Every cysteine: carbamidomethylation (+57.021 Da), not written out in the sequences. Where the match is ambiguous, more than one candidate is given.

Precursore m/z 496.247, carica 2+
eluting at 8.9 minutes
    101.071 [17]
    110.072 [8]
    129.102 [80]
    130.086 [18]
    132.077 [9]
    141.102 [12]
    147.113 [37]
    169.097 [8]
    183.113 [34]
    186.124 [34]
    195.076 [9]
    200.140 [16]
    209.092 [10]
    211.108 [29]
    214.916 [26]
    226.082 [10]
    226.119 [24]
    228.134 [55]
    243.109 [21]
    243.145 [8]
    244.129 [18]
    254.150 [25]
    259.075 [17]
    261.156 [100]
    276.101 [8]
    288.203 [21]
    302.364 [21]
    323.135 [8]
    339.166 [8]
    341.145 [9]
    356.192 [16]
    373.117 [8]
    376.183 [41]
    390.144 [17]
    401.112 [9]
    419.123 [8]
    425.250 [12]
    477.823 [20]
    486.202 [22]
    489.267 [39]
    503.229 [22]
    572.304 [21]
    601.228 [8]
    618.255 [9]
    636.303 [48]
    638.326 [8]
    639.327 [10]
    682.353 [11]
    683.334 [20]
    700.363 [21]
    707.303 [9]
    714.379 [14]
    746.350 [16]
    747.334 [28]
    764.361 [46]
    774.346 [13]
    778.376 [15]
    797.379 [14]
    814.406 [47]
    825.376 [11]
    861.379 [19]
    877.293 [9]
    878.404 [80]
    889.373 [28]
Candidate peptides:
- INQM(+15.99)IDNK (prob. 99%)
Elemental formula: C40H70N12O15S
Theoretical neutral mass: 990.4804 Da
Matched intensity: 63%
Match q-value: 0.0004
Observed mass: 990.479 Da
Specificity: one end was not made by the enzyme
Residues the ladder does not order: none
Peak annotations:
    101.071 [17] (Imm-Q)
    110.072 [8] (unassigned)
    129.102 [80] (y1-H2O+)
    130.086 [18] (y1-NH3+)
    132.077 [9] (unassigned)
    141.102 [12] (unassigned)
    147.113 [37] (y1+)
    169.097 [8] (unassigned)
    183.113 [34] (unassigned)
    186.124 [34] (unassigned)
    195.076 [9] (unassigned)
    200.140 [16] (a2+)
    209.092 [10] (unassigned)
    211.108 [29] (b2-NH3+)
    214.916 [26] (unassigned)
    226.082 [10] (unassigned)
    226.119 [24] (unassigned)
    228.134 [55] (b2+)
    243.109 [21] (int. NQ)
    243.145 [8] (y2-H2O+)
    244.129 [18] (y2-NH3+)
    254.150 [25] (unassigned)
    259.075 [17] (unassigned)
    261.156 [100] (y2+)
    276.101 [8] (int. QM(+15.99))
    288.203 [21] (unassigned)
    302.364 [21] (unassigned)
    323.135 [8] (unassigned)
    339.166 [8] (b3-NH3+)
    341.145 [9] (unassigned)
    356.192 [16] (b3+)
    373.117 [8] (unassigned)
    376.183 [41] (y3+)
    390.144 [17] (int. NQM(+15.99))
    401.112 [9] (unassigned)
    419.123 [8] (unassigned)
    425.250 [12] (unassigned)
    477.823 [20] (unassigned)
    486.202 [22] (b4-NH3+)
    489.267 [39] (y4+)
    503.229 [22] (b4+)
    572.304 [21] (y5-CH4SO+)
    601.228 [8] (unassigned)
    618.255 [9] (unassigned)
    636.303 [48] (y5+)
    638.326 [8] (unassigned)
    639.327 [10] (unassigned)
    682.353 [11] (unassigned)
    683.334 [20] (unassigned)
    700.363 [21] (y6-CH4SO+)
    707.303 [9] (unassigned)
    714.379 [14] (unassigned)
    746.350 [16] (y6-H2O+)
    747.334 [28] (y6-NH3+)
    764.361 [46] (y6+)
    774.346 [13] (unassigned)
    778.376 [15] (unassigned)
    797.379 [14] (unassigned)
    814.406 [47] (y7-CH4SO+)
    825.376 [11] (unassigned)
    861.379 [19] (y7-NH3+)
    877.293 [9] (unassigned)
    878.404 [80] (y7+)
    889.373 [28] (unassigned)

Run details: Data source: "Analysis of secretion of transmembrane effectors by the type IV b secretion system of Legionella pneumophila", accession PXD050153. Sample species: Legionella pneumophila. The protease used was trypsin. Spectra were recorded on Q Exactive using HCD fragmentation.